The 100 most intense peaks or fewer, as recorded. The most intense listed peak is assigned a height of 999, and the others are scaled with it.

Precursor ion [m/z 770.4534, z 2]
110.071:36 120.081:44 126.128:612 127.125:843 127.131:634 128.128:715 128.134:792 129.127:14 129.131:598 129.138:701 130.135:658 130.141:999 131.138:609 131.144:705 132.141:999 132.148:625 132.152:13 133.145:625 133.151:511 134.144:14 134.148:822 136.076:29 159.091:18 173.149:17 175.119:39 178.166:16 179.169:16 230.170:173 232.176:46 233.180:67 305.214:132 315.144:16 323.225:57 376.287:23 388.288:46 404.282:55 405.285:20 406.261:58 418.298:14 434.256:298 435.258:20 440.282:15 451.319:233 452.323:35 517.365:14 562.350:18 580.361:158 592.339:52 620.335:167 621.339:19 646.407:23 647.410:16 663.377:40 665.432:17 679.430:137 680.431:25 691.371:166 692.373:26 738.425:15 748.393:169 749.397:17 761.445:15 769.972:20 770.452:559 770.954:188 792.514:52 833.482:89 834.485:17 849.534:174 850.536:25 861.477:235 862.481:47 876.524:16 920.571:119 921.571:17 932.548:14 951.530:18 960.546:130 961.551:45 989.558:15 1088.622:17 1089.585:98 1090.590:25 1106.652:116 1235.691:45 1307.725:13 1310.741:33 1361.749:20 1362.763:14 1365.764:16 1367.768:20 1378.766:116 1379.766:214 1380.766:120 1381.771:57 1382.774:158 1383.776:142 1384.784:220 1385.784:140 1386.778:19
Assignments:
451.32: y1
580.36: y2
679.43: y3
792.51: y4
849.53: y5
920.57: y6
1106.65: y7
434.26: b1
620.34: b2
691.37: b3
748.39: b4
861.48: b5
960.55: b6
1089.59: b7
562.35: y2-H2O
406.26: a1
592.34: a2
663.38: a3
833.48: a5
932.55: a6
761.45: precursor-H2O^2
770.45: precursor^2
315.14: int. WAG
159.09: imm W
305.21: tag ion
126.13: reporter
127.13: reporter
127.13: reporter
128.13: reporter
128.13: reporter
129.13: reporter
129.13: reporter
129.14: reporter
130.14: reporter
130.14: reporter
131.14: reporter
131.14: reporter
132.14: reporter
132.15: reporter
132.15: reporter
133.15: reporter
133.15: reporter
134.14: reporter
134.15: reporter
435.26: b1 13C
452.32: y1 13C
621.34: b2 13C
680.43: y3 13C
692.37: b3 13C
749.40: b4 13C
770.95: precursor^2 13C
834.49: a5 13C
850.54: y5 13C
862.48: b5 13C
921.57: y6 13C
961.55: b6 13C
1090.59: b7 13C
Candidates, best first:
1) (+304.21)-Q(+0.98)WAGLVEK(+304.21), 0.99
Modifications: a TMTpro tag on the N-terminus, deamidation on Q1 and a TMTpro tag on K8; Chemical formula: C59[13C]14H116N12[15N]4O19; Calculated monoisotopic mass: 1538.8954 Da; Precursor mass error: -2.0 ppm; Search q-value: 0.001; From protein: Apolipoprotein E (APOE, P02649); Position in protein: 293-300; Neutral mass: 1538.892 Da; Residues whose order the peaks leave open: none

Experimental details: The sample was sourced from Homo sapiens. For digestion, trypsin was used. Fragmentation: HCD; instrument: Orbitrap Exploris 480.